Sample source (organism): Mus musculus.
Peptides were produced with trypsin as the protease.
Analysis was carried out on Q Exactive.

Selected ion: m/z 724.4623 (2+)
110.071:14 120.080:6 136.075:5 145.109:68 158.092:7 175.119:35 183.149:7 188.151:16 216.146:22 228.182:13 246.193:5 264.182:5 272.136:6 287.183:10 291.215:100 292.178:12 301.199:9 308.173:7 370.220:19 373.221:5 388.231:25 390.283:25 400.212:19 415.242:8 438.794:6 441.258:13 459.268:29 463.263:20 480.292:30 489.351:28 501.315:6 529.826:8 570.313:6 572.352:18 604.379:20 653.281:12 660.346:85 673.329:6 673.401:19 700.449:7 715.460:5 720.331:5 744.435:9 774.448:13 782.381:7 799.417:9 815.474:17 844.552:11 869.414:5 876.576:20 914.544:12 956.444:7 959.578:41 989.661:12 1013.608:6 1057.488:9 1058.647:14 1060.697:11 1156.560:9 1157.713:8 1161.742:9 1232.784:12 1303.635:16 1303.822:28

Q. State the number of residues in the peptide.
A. Length: 10 residues.

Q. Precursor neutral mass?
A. Neutral mass = 2 × (m/z − 1.00728) = 1446.910 Da.

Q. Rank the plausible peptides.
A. (+144.10)-AATALK(+144.10)DVVK(+144.10), near certain

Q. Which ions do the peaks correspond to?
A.
mz,ion
145.109,intact tag
188.151,a1
216.146,b1
287.183,b2
291.215,y1
370.220,b3-H2O
388.231,b3
390.283,y2
438.794,y5++
441.258,b4-H2O
459.268,b4
480.292,b7++
489.351,y3
501.315,internal-LK(+144.10)D
529.826,b8++
572.352,b5
604.379,y4
715.460,precursor-H2O++
844.552,b6
876.576,y5
959.578,b7
989.661,y6
1058.647,b8
1060.697,y7
1157.713,b9
1161.742,y8
1232.784,y9

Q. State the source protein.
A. Protein disulfide-isomerase A6 (Pdia6, Q922R8), residues 68 to 77.

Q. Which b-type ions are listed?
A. b1, b2, b3, b4, b5, b6, b7, b8 and b9.

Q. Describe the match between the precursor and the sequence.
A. The error is -2.4 ppm relative to the theoretical m/z of 724.4640.